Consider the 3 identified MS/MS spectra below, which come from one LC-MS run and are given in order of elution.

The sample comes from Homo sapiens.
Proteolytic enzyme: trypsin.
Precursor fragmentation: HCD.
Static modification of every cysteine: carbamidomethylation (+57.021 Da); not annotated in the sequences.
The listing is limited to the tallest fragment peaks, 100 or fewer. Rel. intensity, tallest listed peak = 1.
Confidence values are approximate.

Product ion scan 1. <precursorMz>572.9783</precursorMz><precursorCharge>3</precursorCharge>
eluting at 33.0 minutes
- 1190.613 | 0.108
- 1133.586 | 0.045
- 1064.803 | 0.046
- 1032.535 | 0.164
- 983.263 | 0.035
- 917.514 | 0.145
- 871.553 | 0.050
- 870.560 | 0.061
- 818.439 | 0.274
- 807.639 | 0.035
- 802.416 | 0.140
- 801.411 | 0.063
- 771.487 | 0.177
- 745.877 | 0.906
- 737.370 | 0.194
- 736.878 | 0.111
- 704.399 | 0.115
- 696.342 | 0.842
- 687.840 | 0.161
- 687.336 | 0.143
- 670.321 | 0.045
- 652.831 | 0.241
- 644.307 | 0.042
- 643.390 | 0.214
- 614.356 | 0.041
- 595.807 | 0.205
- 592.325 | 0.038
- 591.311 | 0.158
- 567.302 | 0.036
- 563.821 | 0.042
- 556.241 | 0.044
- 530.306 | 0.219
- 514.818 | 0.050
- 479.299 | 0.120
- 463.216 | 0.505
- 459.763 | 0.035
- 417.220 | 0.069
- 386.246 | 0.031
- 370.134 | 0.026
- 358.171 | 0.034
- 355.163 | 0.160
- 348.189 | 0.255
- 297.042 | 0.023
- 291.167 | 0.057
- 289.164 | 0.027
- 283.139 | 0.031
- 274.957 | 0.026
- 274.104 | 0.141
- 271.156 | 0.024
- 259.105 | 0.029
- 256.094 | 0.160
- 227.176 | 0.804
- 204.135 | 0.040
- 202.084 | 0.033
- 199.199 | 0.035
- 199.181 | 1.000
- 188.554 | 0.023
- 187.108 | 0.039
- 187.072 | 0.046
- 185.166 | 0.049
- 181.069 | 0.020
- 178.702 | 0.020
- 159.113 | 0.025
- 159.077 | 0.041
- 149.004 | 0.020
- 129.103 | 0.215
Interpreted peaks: 199.181 is a2, 745.877 is y15^2, 696.342 is y14^2, 227.176 is b2, 463.216 is y5, 818.439 is y8, 348.189 is y4, 652.831 is y13^2, 129.103 is y1-H2O, 595.807 is y12^2, 737.370 is y15-NH3^2, 1032.535 is y10, 687.840 is y14-NH3^2, 256.094 is internal GTD-H2O, 591.311 is y6, 917.514 is y9, 687.336 is y14-H2O^2, 274.104 is internal GTD, 802.416 is y16^2, 704.399 is y7, 736.878 is y15-H2O^2, 1190.613 is y12, 801.411 is y8-NH3, 291.167 is y3, 1133.586 is y11, 644.307 is y13-NH3^2, 159.077 is internal GT, 204.135 is y2, 187.108 is y2-NH3, 567.302 is y11^2, 358.171 is internal VSNG, 202.084 is internal SN, 259.105 is internal SNG
Peptide: ILVSNGTDVNLKN[Deamidated]GSGK, 99%
Elemental formula: C72H125N21O27

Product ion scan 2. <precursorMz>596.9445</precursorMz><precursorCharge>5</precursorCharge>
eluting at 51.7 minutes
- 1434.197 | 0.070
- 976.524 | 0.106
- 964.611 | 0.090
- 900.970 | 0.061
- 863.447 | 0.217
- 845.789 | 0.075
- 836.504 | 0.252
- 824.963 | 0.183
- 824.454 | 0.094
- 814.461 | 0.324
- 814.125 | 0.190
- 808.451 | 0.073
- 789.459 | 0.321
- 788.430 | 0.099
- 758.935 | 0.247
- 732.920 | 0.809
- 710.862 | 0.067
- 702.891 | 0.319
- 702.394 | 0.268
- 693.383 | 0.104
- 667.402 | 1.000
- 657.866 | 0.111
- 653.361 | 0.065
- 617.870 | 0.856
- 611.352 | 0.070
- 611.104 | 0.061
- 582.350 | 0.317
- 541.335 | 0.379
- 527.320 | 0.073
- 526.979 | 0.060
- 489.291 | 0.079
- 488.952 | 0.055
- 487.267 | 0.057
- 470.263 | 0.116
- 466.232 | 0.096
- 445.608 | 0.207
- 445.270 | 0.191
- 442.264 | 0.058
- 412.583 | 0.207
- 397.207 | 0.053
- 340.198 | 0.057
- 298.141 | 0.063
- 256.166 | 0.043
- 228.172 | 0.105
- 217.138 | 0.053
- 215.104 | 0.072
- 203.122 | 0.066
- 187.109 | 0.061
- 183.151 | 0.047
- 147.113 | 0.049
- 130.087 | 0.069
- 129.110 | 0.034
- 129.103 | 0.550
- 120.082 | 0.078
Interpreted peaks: 667.402 is y12^2, 617.870 is y11^2, 732.920 is y13^2, 129.103 is y1-H2O, 541.335 is b5, 814.461 is y22^3 iso1, 789.459 is y14^2, 702.891 is b13^2 iso1, 582.350 is y10^2, 702.394 is b13^2, 836.504 is y7, 758.935 is b14^2, 445.608 is y12^3 iso1, 445.270 is y12^3, 814.125 is y22^3, 824.963 is b15^2 iso1, 657.866 is b12-H2O^2, 228.172 is b2, 693.383 is b13-H2O^2, 824.454 is b15^2, 489.291 is y13^3 iso1, 120.082 is immonium F, 215.104 is internal VD, 130.087 is y1-NH3, 187.109 is internal VD-CO, 442.264 is b4, 487.267 is internal PNKF, 340.198 is internal PNK, 488.952 is y13^3, 147.113 is y1
Peptide: VKVDVPNKFGFTALMVAAQKGYTRLVK, 90%
Elemental formula: C138H226N36O35S

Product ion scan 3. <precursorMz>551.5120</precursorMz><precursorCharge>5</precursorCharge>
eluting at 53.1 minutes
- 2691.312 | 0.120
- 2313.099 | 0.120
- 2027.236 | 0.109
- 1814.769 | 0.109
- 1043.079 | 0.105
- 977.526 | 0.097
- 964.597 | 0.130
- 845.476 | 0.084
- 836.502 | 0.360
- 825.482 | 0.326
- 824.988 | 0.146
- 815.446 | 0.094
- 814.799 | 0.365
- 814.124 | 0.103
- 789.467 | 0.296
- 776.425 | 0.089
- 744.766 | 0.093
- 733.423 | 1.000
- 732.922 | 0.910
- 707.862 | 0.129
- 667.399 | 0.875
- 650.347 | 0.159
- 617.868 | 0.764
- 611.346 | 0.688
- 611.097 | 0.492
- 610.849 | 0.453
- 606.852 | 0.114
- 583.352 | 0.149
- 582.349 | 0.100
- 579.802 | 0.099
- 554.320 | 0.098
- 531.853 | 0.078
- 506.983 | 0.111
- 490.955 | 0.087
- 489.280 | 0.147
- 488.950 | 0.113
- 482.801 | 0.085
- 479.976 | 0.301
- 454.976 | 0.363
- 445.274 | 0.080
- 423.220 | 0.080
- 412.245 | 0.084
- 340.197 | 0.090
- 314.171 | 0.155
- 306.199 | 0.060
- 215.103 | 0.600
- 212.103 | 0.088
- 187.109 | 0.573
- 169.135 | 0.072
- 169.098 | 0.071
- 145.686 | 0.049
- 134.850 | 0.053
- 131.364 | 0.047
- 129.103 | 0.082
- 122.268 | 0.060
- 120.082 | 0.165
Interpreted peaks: 733.423 is y13^2 iso1, 732.922 is y13^2, 667.399 is y12^2, 617.868 is y11^2, 215.103 is b2, 187.109 is a2, 836.502 is y7, 789.467 is y14^2, 120.082 is immonium F, 314.171 is b3, 489.280 is y13^3 iso1, 824.988 is y15^2, 964.597 is y8, 488.950 is y13^3, 814.124 is y22^3, 582.349 is y10^2, 579.802 is b11-H2O^2, 340.197 is internal PNK, 212.103 is internal PN, 482.801 is y8^2, 412.245 is y11^3, 129.103 is y1-H2O, 445.274 is y12^3
Peptide: VDVPNKFGFTALMVAAQKGYTRLVK, 90%
Elemental formula: C127H205N33O33S